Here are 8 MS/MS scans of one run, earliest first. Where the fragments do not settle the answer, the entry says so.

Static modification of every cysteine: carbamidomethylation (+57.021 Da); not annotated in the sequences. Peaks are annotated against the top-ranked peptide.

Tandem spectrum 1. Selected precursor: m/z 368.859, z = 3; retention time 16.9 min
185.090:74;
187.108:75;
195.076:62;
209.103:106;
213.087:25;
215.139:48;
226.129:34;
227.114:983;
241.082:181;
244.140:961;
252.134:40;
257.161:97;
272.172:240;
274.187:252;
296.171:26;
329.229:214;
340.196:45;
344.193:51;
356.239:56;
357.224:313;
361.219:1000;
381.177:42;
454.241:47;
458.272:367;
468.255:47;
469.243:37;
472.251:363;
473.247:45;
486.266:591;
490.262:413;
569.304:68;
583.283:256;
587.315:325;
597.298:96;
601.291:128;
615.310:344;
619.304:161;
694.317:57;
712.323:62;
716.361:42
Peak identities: y2 +VR = 274.187 | y3 +S = 361.219 | y4 +E = 490.262 | y5 +E = 619.304 | b2 +SR = 244.140 | b3 +I = 357.224 | b4 +E = 486.266 | b5 +E = 615.310 | y2-NH3 = 257.161 | y3-NH3 = 344.193 | y4-H2O = 472.251 | y5-H2O = 601.291 | b2-H2O = 226.129 | b2-NH3 = 227.114 | b3-NH3 = 340.196 | b4-H2O = 468.255 | b4-NH3 = 469.243 | b5-H2O = 597.298 | a3 = 329.229 | a4 = 458.272 | a5 = 587.315 | int(SV) = 187.108
Candidate: SRIEEESVR (0.99)
Modified residues: none | Calculated monoisotopic mass: 1103.5571 Da

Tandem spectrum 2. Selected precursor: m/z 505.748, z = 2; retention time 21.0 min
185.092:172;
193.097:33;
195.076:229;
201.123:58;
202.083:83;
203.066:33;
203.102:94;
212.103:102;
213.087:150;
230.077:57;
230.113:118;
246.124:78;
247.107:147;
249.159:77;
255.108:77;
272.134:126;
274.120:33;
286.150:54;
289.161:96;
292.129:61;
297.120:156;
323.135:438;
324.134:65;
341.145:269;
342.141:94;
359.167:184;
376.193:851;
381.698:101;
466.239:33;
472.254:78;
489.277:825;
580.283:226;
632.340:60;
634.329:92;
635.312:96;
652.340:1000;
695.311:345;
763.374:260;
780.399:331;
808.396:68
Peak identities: y2 +NR = 289.161 | y3 +S = 376.193 | y4 +L = 489.277 | y5 +Y = 652.340 | y6 +Q = 780.399 | y2-NH3 = 272.134 | y3-NH3 = 359.167 | y4-NH3 = 472.254 | y5-H2O = 634.329 | y6-NH3 = 763.374 | y6-H2O++ = 381.698 | b2-H2O = 213.087 | b3-H2O = 341.145 | a2 = 203.102 | int(LS) = 201.123 | int(SN) = 202.083 | int(TQ-H2O) = 212.103 | int(TQ) = 230.113 | int(QY) = 292.129
Candidate: ETQYLSNR (0.99)
Modified residues: none | Calculated monoisotopic mass: 1009.4829 Da

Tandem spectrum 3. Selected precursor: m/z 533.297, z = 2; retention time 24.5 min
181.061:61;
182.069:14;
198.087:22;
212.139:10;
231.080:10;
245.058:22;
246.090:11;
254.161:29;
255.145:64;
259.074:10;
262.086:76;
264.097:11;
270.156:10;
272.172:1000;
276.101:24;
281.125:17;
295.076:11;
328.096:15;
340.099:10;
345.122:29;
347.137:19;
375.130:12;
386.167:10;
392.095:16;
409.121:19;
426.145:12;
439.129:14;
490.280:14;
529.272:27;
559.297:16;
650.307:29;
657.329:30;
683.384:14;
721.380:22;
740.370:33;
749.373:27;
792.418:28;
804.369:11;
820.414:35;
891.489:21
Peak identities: b4 = 490.280 | b5 +C = 650.307 | b6 +V = 749.373 | b7 +A = 820.414 | y5-NH3 = 559.297 | a6 = 721.380 | a7 = 792.418
Candidate: RVAYCVAVK (0.90)
Modified residues: only the fixed ones | Calculated monoisotopic mass: 1064.5801 Da

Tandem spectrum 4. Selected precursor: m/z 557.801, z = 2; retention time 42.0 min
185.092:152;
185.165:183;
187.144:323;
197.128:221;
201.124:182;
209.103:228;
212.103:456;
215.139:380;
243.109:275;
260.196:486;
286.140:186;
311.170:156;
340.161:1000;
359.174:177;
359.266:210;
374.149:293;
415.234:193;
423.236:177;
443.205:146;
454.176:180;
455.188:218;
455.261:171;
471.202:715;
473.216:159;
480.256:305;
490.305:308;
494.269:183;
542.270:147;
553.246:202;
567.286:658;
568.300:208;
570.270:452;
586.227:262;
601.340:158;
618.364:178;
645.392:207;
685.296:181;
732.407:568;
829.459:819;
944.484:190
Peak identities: y2 +IK = 260.196 | y3 +V = 359.266 | y4 +M = 490.305 | y5 +Q = 618.364 | y6 +N = 732.407 | y7 +P = 829.459 | y7++ = 415.234 | y8 +D = 944.484 | b3 +GLD = 286.140 | y5-NH3 = 601.340 | int(PNQ) = 340.161 | int(QMV) = 359.174 | int(NQM) = 374.149 | int(DPNQ) = 455.188 | int(PNQM) = 471.202 | int(NQMV) = 473.216 | int(PNQMV) = 570.270
Candidate: GLDPNQMVIK (0.99)
Modified residues: none | Calculated monoisotopic mass: 1113.5852 Da

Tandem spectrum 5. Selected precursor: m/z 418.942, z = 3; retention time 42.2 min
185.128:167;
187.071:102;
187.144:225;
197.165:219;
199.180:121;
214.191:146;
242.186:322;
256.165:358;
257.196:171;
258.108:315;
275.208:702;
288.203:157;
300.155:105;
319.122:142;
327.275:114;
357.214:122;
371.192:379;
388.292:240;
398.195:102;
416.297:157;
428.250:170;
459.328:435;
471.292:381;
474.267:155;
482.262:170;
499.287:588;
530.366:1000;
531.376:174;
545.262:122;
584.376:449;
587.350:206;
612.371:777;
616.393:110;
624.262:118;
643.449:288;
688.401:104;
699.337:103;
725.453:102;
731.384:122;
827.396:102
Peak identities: y2 +KK = 275.208 | y3 +I = 388.292 | y4 +A = 459.328 | y5 +A = 530.366 | y6 +I = 643.449 | b2 +KI = 242.186 | b3 +D = 357.214 | b4 +A = 428.250 | b5 +A = 499.287 | b6 +L = 612.371 | b7 +I = 725.453 | y2-H2O = 257.196 | b5-NH3 = 482.262 | a2 = 214.191 | a5 = 471.292 | a6 = 584.376 | int(AL) = 185.128 | int(DA) = 187.071 | int(AAL) = 256.165 | int(DAA) = 258.108 | int(IDA) = 300.155 | int(IDAA) = 371.192
Candidate: KIDAALIAAIKK (0.99)
Modified residues: none | Calculated monoisotopic mass: 1253.8071 Da

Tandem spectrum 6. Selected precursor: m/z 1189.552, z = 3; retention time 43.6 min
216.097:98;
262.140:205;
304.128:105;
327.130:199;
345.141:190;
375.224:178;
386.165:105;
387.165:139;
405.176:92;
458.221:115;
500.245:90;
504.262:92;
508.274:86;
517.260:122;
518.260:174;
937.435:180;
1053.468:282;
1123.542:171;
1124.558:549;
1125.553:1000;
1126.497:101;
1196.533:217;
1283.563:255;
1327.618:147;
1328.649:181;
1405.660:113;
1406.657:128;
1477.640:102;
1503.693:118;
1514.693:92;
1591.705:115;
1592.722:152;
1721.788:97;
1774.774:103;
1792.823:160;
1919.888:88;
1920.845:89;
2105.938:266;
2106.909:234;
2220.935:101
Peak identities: y10 = 937.435 | y13 +AGM = 1196.533 | y14 +S = 1283.563 | y16 +GH = 1477.640 | y23 = 2105.938 | y23++ = 1053.468 | y24 +D = 2220.935 | b3-H2O = 304.128 | b4-H2O = 405.176 | b5-H2O = 518.260 | int(AGS) = 216.097 | int(AADQ) = 386.165
Candidate: YGTTILAADQAAAVDPTAGSQSGHSAGMGSTSGSTANR (0.60)

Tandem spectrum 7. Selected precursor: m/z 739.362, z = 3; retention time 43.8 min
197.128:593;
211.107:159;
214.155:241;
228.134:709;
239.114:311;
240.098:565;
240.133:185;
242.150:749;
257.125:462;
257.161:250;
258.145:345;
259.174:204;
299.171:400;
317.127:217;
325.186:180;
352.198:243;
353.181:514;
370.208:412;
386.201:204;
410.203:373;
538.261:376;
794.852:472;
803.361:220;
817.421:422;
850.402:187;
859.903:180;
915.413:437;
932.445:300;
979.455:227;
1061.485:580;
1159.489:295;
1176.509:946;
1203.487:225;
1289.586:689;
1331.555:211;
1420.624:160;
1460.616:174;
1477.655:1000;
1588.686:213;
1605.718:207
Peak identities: y6 = 817.421 | y7 +D = 932.445 | y8 +E = 1061.485 | y9 +D = 1176.509 | y10 +I = 1289.586 | y11 +M = 1420.624 | y12 +G = 1477.655 | y13 +Q = 1605.718 | y13++ = 803.361 | y14++ +L = 859.903 | b3 +AAV = 242.150 | b4 +Q = 370.208 | y2-H2O = 257.161 | y2-NH3 = 258.145 | y3-NH3 = 386.201 | y7-NH3 = 915.413 | y9-NH3 = 1159.489 | y13-NH3 = 1588.686 | y13-NH3++ = 794.852 | y16-NH3++ = 979.455 | b4-H2O = 352.198 | b4-NH3 = 353.181 | a3 = 214.155 | int(VQ) = 228.134 | int(QQ) = 257.125 | int(AVQ) = 299.171 | int(QGM) = 317.127
Candidate: AAVQQLQGMIDEDREEQQK (0.99)
Modified residues: none | Calculated monoisotopic mass: 2215.0539 Da

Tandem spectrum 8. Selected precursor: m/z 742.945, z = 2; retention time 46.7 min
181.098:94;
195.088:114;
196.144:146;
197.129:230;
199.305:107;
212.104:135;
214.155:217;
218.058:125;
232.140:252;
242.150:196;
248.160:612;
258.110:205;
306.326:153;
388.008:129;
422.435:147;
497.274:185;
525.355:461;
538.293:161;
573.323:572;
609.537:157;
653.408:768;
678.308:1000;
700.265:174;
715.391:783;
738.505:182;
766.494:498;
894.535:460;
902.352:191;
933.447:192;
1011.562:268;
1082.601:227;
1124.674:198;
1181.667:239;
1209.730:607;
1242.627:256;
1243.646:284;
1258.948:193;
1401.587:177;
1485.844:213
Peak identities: y2 +TK = 248.160 | b5 = 525.355 | b6 +Q = 653.408 | b7 +L = 766.494 | y5-H2O = 573.323
Candidate: RAAILQLQETITK (0.90)
Modified residues: none | Calculated monoisotopic mass: 1483.8722 Da
Probable second peptide in the scan: LRQQLAATEAVIASSDPTVEK, charge 3, m/z 743.07; its peaks: y9 = 933.447 | b9 = 1011.562 | b10 = 1082.601 | b11 = 1181.667

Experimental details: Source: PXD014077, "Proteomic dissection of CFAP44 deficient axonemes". Species sampled: Leishmania mexicana MHOM/GT/2001/U1103. Experimental condition: strain: MHOM/GT/2001/U1103 Cas9 T7; material: flagellar skeletons (axonemes) of promastigotes; genotype: parental (Cas9 T7); extract: detergent- and salt-insoluble flagellar skeleton fraction. The proteins had been digested by trypsin. Recorded with HCD fragmentation (instrument: Q Exactive).